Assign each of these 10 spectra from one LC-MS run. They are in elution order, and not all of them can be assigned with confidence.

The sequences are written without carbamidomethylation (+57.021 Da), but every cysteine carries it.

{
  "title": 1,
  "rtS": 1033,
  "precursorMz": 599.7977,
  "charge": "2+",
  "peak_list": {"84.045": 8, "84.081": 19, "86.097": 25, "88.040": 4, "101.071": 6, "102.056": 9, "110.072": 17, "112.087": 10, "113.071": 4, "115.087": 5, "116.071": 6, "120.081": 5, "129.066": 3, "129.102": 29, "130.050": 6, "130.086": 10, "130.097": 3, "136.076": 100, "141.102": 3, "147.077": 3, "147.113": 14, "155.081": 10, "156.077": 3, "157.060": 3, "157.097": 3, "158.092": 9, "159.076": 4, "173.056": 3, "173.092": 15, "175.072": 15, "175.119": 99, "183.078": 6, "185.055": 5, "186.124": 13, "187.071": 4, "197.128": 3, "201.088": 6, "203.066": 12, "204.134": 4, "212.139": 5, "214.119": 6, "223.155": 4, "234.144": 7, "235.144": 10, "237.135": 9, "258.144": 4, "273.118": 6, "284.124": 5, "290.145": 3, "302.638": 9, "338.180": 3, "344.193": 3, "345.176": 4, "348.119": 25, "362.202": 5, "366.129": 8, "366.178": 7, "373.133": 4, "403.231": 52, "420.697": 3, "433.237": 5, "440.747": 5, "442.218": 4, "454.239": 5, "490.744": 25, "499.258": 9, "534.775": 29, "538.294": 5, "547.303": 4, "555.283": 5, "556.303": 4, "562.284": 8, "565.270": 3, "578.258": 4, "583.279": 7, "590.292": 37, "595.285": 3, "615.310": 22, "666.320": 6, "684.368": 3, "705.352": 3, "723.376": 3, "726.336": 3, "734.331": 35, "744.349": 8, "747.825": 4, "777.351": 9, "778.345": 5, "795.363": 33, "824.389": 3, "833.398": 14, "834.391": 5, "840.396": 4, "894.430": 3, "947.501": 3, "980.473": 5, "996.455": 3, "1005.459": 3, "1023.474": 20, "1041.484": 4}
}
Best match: EAPREPDLDR selected as M+1
Conf.: 0.99
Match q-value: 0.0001
Ion assignments: y1 175.119; y3 403.231; precursor-H2O^2+ 590.292; b7 795.363; y9^2+ 534.775; imm L/I 86.097; y8-NH3^2+ 490.744; y5 615.310; b9 1023.474; a2 173.092; imm R-NH3 112.087; y8^2+ 499.258; a1 102.056; b7-H2O 777.351; y1-NH3 158.092; imm E-H2O 84.045; y6 744.349; b5 583.279; y2-NH3 273.118; b2 201.088; b2-H2O 183.078; b4 454.239; y8-NH3 980.473; b7-NH3 778.345; y7-NH3^2+ 442.218; imm D 88.040; b9-H2O 1005.459; y6-H2O 726.336; y2 290.145; PREPD internal 595.285; b5-H2O 565.270

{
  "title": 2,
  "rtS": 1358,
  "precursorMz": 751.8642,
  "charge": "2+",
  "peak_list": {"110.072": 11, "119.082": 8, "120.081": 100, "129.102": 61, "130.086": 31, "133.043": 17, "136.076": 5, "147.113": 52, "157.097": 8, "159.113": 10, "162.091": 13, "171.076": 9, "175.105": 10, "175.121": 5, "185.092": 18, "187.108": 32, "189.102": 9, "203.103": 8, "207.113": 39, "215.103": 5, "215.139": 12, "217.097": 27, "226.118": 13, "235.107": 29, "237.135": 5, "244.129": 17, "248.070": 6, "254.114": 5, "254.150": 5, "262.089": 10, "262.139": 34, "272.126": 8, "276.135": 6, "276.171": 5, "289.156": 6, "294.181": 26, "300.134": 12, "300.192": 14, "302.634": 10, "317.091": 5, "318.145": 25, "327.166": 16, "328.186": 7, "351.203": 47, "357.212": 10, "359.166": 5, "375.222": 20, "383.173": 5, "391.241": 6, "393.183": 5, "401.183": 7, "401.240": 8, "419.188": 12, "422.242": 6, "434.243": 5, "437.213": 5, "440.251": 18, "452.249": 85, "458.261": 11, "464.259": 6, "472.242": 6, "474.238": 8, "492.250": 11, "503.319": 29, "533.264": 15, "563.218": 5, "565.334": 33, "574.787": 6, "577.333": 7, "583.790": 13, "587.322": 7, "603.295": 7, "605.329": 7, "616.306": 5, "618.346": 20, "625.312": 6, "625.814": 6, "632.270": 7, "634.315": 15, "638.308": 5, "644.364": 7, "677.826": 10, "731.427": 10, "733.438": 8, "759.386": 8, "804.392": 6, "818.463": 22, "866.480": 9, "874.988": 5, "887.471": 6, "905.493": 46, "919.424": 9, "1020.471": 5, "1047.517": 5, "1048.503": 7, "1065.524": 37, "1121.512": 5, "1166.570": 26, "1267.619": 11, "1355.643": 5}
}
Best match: FSTTCSSIDKLDK selected as M+1
Conf.: 0.99
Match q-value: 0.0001
Ion assignments: imm F 120.081; y1-H2O 129.102; y1 147.113; y8 905.493; a2 207.113; y9 1065.524; y2 262.139; y1-NH3 130.086; y4 503.319; b2 235.107; b2-H2O 217.097; y10 1166.570; b3-H2O 318.145; y7 818.463; y3 375.222; y5 618.346; TT-H2O internal 185.092; imm C(cam) 133.043; y2-H2O 244.129; y11^2+ 634.315; y9^2+ 533.264; y10^2+ 583.790; b4-H2O 419.188; y11 1267.619; y12^2+ 677.826; y3-H2O 357.212; y6 731.427; TT internal 203.103; y9-NH3 1048.503; DKLD internal 472.242; y11-H2O^2+ M+1 625.814; y11-H2O^2+ 625.312; CS internal 248.070; y10-H2O^2+ 574.787; y9-H2O 1047.517

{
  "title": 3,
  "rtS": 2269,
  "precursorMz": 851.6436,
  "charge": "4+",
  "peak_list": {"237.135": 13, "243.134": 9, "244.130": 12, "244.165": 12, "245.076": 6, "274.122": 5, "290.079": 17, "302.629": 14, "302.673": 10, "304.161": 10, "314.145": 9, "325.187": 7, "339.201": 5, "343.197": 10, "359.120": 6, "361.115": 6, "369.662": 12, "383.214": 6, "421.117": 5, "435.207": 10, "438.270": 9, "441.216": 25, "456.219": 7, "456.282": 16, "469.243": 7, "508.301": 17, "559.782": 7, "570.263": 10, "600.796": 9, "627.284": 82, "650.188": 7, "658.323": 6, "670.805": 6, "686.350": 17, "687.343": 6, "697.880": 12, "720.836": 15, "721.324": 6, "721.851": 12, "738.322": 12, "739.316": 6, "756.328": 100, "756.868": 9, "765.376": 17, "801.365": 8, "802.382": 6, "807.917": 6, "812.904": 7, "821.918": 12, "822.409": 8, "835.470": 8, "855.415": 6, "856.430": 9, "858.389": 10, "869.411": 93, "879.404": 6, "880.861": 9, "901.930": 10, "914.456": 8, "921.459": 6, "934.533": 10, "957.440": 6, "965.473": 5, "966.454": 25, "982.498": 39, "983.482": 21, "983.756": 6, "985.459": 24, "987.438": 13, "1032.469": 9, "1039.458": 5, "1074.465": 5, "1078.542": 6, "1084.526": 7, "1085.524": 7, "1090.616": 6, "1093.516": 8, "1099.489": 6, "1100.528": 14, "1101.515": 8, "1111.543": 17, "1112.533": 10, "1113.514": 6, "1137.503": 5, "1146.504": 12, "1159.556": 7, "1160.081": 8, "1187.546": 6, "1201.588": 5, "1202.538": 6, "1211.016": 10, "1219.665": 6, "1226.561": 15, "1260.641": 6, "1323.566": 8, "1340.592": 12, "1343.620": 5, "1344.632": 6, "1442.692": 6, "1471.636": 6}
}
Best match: VDKLTEERNDLESLCEMNDELLEGEHER selected as M+1
Conf.: 0.99
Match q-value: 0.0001
Ion assignments: y6 756.328; y7 869.411; y5 627.284; y8 982.498; y3 441.216; b16^2+ 966.454; CE internal 290.079; y9 1111.543; b13^2+ 765.376; b4 456.282; y10 1226.561; b12^2+ 721.851; b14^2+ 821.918; y11 1340.592; DK internal 244.130; y6-H2O^2+ 369.662; y6-H2O 738.322; b19^2+ 1146.504; y4 570.263; b15^2+ 901.930; y2 304.161; b20^2+ 1211.016; y7^2+ 435.207; b3 343.197; b13-NH3^2+ 756.868; LE internal 243.134; y5^2+ 314.145; b4-H2O 438.270; y14^2+ 880.861; b10^2+ 600.796; y11-NH3 1323.566; y9-H2O 1093.516; b14-H2O^2+ 812.904; b3-H2O 325.187; NDE internal 359.120; y12 1471.636; y11^2+ 670.805; b16-H2O^2+ 957.440; b12 1442.692; MND internal 361.115; DE internal 245.076; y8-NH3 965.473; CEM internal 421.117; LC internal 274.122; b19-H2O^2+ 1137.503

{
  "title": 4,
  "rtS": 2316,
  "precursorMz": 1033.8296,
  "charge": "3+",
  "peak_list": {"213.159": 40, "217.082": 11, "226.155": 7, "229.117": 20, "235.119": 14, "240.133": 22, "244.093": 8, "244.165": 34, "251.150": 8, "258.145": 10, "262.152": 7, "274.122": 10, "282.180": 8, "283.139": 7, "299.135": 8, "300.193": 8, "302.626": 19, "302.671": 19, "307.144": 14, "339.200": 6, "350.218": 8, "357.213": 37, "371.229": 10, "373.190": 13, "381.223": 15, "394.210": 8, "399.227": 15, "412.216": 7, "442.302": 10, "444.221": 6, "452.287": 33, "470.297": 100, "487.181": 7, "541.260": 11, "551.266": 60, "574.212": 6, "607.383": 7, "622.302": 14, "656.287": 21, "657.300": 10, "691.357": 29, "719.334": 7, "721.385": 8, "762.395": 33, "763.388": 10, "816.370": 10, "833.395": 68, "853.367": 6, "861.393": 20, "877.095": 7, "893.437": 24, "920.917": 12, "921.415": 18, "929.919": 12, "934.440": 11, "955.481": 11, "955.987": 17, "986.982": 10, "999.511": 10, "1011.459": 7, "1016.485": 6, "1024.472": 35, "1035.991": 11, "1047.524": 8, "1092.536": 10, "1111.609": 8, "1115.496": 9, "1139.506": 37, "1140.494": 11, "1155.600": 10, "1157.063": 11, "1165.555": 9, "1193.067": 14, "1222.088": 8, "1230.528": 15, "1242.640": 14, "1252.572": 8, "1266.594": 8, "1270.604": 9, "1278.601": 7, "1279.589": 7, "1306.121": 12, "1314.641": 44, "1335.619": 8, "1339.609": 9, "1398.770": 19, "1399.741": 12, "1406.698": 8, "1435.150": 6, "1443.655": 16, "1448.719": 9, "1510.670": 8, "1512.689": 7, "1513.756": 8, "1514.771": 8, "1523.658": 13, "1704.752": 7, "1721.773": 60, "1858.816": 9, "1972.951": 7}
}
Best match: VLSENNEEIVLHPNGNSIDMMAGCVISR selected as M+1
Conf.: 0.99
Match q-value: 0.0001
Ion assignments: y16 1721.773; b2 213.159; y10 1139.506; y9 1024.472; y7 762.395; y6 691.357; y8 893.437; y16^2+ 861.393; y17-NH3^2+ 921.415; y26^2+ 1443.655; y7-NH3^2+ 373.190; y17-H2O^2+ 920.917; y17^2+ 929.919; y21^2+ 1157.063; y19^2+ 1035.991; y20^2+ 1092.536; y17 1858.816; y12 1339.609; b3 300.193; y24^2+ 1335.619; VLH internal 350.218; y11 1252.572; b3-H2O 282.180; y14 1510.670; y23^2+ 1278.601; y16-NH3 1704.752; y2 262.152; b9-NH3 1011.459; y26-NH3^2+ 1435.150

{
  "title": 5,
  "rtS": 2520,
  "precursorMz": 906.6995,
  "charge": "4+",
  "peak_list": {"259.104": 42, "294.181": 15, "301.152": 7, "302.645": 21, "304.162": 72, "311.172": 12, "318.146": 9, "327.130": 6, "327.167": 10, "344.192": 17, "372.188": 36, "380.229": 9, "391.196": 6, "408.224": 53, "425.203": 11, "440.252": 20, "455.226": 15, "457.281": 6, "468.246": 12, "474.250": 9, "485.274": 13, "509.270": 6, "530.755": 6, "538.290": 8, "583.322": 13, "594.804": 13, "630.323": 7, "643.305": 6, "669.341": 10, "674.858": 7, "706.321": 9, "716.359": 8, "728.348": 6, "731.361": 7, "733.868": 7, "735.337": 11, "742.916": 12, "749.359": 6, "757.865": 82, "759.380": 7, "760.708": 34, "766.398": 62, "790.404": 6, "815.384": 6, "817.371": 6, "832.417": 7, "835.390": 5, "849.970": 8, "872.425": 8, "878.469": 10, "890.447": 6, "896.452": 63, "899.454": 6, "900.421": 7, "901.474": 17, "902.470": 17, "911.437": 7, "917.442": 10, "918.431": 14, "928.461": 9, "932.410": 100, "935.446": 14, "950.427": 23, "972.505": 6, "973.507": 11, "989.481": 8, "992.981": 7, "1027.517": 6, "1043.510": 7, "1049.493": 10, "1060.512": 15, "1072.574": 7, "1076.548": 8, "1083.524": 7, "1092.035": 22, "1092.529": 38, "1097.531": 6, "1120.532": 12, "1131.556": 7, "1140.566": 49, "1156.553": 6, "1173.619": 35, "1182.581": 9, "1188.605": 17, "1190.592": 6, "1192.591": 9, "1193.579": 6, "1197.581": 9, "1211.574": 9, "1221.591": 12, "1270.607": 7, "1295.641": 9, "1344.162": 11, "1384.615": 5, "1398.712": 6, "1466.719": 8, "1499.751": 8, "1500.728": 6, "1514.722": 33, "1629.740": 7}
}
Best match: SGNLLSDFTPPVNPPTEIIDPNDKKPETWDER selected as M+2
Conf.: 0.99
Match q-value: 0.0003
Ion assignments: y7 932.410; y12^2+ 757.865; y2 304.162; y23^3+ 896.452; PPVN internal 408.224; y19^2+ 1140.566; b3 259.104; y18^2+ M+1 1092.529; b4 372.188; y19^3+ 760.708; y12 1514.722; y18^2+ 1092.035; y9 1188.605; a4 344.192; PPV internal 294.181; PNDK internal 455.226; y8 1060.512; b9 935.446; b9-NH3 918.431; y9^2+ 594.804; PNDKK internal 583.322; b5 485.274; b5-NH3 468.246; PVN internal 311.172; y23^2+ 1344.162; PPTE internal 425.203; b9-H2O 917.442; PTEIID internal 669.341; y20^2+ 1197.581; y22^2+ 1295.641; y5 706.321; y15^2+ 928.461; PPTEI internal 538.290; y18-NH3^2+ 1083.524; y19-H2O^2+ 1131.556; y17^2+ 1043.510; y16^2+ 992.981; y13 1629.740; DPN internal 327.130; y8^2+ 530.755; b8-NH3 817.371; y13^2+ 815.384; y18^3+ 728.348; y12-NH3^2+ 749.359; y10-H2O^2+ 643.305; b28-NH3^2+ 1500.728

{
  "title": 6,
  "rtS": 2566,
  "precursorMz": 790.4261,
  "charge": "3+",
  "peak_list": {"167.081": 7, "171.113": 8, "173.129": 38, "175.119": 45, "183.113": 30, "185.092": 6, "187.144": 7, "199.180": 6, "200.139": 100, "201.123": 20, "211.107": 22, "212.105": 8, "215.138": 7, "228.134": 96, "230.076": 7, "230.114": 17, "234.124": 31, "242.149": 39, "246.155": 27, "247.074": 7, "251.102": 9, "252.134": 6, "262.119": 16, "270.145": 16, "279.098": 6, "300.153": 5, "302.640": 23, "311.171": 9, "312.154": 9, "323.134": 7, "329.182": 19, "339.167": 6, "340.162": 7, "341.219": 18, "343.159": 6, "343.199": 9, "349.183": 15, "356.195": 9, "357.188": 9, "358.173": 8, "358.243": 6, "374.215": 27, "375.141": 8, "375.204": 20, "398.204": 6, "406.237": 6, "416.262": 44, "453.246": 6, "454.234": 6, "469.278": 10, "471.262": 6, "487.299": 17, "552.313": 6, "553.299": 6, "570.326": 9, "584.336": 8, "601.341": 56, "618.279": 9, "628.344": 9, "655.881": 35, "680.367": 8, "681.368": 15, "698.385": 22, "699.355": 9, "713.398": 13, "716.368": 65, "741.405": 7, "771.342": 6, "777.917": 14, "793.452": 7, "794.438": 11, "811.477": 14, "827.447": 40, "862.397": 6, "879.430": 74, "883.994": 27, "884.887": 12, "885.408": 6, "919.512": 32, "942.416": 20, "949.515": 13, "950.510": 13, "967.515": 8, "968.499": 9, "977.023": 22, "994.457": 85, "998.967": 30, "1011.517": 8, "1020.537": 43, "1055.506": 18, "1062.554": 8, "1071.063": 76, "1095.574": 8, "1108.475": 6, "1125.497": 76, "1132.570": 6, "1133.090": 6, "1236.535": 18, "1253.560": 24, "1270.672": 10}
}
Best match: NLTSDAIVEDVVNTRLPDLQR selected as M+1
Conf.: 0.90
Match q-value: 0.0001
Ion assignments: a2 200.139; b2 228.134; y19^2+ 1071.063; y1 175.119; y3 416.262; y18^2+ 1020.537; y14^2+ 827.447; y11^2+ 655.881; y16^2+ 919.512; y15^2+ 883.994; y17^2+ 977.023; b2-NH3 211.107; b3 329.182; y13^2+ 777.917; y12^2+ 713.398; y5 628.344; b3-H2O 311.171; b3-NH3 312.154; y19-NH3^2+ 1062.554; b4-H2O 398.204; DAI internal 300.153

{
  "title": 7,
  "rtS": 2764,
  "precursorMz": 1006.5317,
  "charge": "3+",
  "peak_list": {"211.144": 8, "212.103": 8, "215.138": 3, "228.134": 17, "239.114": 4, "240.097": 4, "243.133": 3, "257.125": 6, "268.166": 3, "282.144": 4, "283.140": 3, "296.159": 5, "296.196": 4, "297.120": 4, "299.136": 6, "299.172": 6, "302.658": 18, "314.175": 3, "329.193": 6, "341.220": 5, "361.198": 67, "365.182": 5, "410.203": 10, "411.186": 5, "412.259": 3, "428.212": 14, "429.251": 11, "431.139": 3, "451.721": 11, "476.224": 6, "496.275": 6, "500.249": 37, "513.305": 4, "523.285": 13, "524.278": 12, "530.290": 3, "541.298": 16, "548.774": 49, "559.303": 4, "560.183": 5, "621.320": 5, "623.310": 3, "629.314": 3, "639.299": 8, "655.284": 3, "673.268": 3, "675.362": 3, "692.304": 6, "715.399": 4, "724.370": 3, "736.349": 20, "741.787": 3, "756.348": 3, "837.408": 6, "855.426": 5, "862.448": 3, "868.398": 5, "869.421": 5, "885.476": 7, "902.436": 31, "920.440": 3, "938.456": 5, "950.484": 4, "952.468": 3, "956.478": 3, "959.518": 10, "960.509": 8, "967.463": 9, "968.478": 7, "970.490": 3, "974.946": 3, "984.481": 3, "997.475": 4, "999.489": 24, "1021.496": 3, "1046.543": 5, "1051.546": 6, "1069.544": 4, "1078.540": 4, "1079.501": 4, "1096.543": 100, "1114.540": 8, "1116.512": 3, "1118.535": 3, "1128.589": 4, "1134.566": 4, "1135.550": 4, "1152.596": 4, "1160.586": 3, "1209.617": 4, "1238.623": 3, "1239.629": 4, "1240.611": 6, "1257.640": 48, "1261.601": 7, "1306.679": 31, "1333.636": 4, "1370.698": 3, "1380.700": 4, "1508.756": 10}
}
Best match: EALNIITDVTTHTVTTPIPPPITDDWR selected as M+1
Conf.: 0.90
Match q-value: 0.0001
Ion assignments: y9 1096.543; y2 361.198; y9^2+ 548.774; y8^2+ 500.249; y7 902.436; y11 1306.679; y8 999.489; LN internal 228.134; b5 541.298; b4 428.212; b5-H2O 523.285; y7^2+ 451.721; b4-H2O 410.203; PI internal 211.144; PPITDD internal 639.299; y5 692.304; ALN internal 299.172; y3 476.224; b3-H2O 296.159; LNI internal 341.220; PPPITD internal 621.320; b4-NH3 411.186; y10 1209.617; TH internal 239.114; y9-H2O 1078.540; a5 513.305; IT internal 215.138

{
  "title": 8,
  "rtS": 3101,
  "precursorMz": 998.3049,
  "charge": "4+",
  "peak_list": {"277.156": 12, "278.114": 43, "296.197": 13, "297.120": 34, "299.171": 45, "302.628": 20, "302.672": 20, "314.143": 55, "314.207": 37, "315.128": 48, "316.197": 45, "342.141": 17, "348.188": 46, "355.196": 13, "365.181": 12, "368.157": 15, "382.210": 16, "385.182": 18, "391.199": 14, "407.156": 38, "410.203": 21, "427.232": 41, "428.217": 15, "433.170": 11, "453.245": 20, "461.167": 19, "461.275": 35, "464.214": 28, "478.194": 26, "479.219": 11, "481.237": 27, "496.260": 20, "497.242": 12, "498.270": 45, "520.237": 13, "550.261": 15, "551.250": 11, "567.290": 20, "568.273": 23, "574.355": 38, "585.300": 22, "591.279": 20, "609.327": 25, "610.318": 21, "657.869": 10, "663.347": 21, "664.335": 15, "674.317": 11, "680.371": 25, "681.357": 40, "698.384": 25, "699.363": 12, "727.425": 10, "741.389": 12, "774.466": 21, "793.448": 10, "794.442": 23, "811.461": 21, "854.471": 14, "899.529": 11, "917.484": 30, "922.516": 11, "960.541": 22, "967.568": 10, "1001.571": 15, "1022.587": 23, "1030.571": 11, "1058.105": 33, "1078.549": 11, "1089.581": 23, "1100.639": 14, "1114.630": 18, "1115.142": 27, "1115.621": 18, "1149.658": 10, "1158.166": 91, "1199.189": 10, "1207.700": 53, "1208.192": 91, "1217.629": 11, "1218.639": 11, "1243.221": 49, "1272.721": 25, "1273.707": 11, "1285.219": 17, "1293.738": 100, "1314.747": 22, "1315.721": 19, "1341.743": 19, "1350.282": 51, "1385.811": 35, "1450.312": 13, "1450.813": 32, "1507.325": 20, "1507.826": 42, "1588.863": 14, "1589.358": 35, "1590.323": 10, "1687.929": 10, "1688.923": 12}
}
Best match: LANQASLLYNEALTAVSLASLRPYLPKEWSILLSNK selected as M+3
Conf.: 0.80
Other contenders: LANQASLLYN[+0.9840]EALTAVSLASLRPYLPKEWSILLSNK selected as M+2 (0.15)
Ion assignments under the best match: y23^2+ 1293.738; y21^2+ M+1 1208.192; y20^2+ 1158.166; y21^2+ 1207.700; y24^2+ 1350.282; y22^2+ 1243.221; NEA internal 315.128; y3 348.188; b3 299.171; b5 498.270; YN internal 278.114; y27^2+ M+1 1507.826; b4 427.232; b7-NH3 681.357; YNE internal 407.156; y5 574.355; SLL internal 314.207; y4 461.275; y25^2+ 1385.811; y28^2+ M+1 1589.358; NEA-H2O internal 297.120; y18^2+ 1058.105; y26^2+ M+1 1450.813; b5-NH3 481.237; YNEA internal 478.194; b7 698.384; b7-H2O 680.371; y17^2+ 1022.587; b8-NH3 794.442; y9 1089.581; b6-NH3 568.273; b6 585.300; y11 1314.747; y8 960.541; b8 811.461; b4-NH3 410.203; y7 774.466; y27^2+ 1507.325; b6-H2O 567.290; y24-NH3^2+ 1341.743; ANQA internal 385.182; y19^2+ 1114.630; y23-NH3^2+ 1285.219; NEAL internal 428.217; y28^2+ 1588.863; LYN internal 391.199; SLL-H2O internal 296.197; y26^2+ 1450.312; LYNE internal 520.237; PKE internal 355.196; PKEWSI internal 741.389; y14 M+1 1688.923; LY internal 277.156; b11 M+1 1218.639; y15^2+ 922.516; b11 1217.629; y11^2+ 657.869; b8-H2O 793.448; y14 1687.929; y21-NH3^2+ 1199.189; y20-NH3^2+ 1149.658

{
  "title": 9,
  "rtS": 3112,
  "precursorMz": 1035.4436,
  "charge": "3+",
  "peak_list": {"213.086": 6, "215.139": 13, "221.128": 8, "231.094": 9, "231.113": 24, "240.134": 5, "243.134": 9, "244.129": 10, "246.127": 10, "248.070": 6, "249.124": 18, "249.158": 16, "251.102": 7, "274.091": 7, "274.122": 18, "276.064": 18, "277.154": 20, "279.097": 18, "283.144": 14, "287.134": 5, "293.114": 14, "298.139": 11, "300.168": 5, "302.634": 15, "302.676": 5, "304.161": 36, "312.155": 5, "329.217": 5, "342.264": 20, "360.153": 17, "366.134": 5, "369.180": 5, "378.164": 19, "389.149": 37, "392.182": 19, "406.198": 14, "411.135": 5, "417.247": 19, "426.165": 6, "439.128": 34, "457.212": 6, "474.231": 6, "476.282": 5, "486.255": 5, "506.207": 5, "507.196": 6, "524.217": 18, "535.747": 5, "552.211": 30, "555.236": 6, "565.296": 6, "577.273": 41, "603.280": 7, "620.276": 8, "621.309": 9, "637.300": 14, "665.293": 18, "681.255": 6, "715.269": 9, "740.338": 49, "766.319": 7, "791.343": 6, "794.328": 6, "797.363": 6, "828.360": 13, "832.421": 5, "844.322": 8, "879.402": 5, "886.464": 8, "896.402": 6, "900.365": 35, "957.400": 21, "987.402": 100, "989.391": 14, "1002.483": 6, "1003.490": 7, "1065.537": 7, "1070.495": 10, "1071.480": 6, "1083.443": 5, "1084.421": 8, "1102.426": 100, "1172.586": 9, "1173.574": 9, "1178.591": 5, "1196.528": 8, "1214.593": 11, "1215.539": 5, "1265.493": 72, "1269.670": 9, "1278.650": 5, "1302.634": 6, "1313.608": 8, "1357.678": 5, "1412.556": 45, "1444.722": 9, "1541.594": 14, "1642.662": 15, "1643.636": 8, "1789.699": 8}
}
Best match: LCDYLYELSGVFTEFYDSCYCIER selected as M+2
Conf.: 0.99
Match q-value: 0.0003
Ion assignments: y7 987.402; y8 1102.426; y9 1265.493; y5 740.338; y10 1412.556; y4 577.273; b3 389.149; y2 304.161; y6 900.365; CDY internal 439.128; b4 552.211; FT-H2O internal 231.113; b7 957.400; YL internal 277.154; y3 417.247; DYL internal 392.182; FTE internal 378.164; b2 274.122; a4 524.217; b5 665.293; FT internal 249.124; CD internal 276.064; DY internal 279.097; FTE-H2O internal 360.153; YL-CO internal 249.158; y12 1642.662; y11 1541.594; YE internal 293.114; LYE internal 406.198; a5 637.300; b6 828.360; EL-CO internal 215.139; a2 246.127; SGV internal 244.129; b8 1070.495; EL internal 243.134; b11 1313.608; FT-CO internal 221.128; b10-H2O 1196.528; y13 1789.699; y8-H2O 1084.421; DY-CO internal 251.102; FYD internal 426.165; SC internal 248.070; SCY internal 411.135; y2-NH3 287.134

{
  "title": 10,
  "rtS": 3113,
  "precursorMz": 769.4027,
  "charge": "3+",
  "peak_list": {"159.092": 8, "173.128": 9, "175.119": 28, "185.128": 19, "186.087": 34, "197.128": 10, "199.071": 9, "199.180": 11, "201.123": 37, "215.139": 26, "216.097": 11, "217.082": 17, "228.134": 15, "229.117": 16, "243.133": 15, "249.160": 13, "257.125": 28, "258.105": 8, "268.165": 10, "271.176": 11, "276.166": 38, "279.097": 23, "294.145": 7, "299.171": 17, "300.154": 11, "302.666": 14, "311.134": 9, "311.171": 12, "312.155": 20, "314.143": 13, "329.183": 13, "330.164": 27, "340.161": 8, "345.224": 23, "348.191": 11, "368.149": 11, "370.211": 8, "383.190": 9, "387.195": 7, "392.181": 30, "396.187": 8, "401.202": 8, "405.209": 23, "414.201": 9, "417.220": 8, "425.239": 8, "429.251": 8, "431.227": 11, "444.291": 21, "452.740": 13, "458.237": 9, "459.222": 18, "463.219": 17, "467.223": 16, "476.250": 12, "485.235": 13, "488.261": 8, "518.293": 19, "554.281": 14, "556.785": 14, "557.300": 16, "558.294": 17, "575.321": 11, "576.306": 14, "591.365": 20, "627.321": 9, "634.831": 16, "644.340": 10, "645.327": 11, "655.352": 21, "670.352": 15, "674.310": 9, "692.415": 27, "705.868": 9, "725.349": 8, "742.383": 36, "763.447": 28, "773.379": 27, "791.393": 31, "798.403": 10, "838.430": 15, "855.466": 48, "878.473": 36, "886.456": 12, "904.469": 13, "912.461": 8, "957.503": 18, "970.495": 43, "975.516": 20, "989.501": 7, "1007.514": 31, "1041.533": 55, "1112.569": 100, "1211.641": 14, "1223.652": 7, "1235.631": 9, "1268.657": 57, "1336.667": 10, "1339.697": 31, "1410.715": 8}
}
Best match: ELSLEGNILTDLEDATFVGLR selected as M+1
Conf.: 0.99
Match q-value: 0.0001
Ion assignments: y8 878.473; y9 1007.514; y7 763.447; y1 175.119; y6 692.415; b3 330.164; a2 215.139; y3 345.224; y4 444.291; y5 591.365; b3-H2O 312.155; b2 243.133; b8-H2O 838.430; b5-H2O 554.281; y2-NH3 271.176; TFV internal 348.191; LEG internal 300.154; y8-NH3^2+ 431.227; y12 1336.667; y11 1235.631; LEGN internal 414.201; b7-H2O 725.349; b4-H2O 425.239; b13-NH3 1410.715; y9-H2O 989.501

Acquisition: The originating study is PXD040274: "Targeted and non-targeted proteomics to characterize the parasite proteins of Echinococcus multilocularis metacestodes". Taxon: Echinococcus multilocularis. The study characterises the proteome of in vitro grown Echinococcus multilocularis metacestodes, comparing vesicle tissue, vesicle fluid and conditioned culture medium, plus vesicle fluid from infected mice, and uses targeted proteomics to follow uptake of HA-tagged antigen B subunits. Experimental condition: material: metacestode vesicle tissue; method: nanoLC C18, Q Exactive, data-dependent label-free. Digestion enzyme: trypsin. The technique used to fragment the peptides was HCD.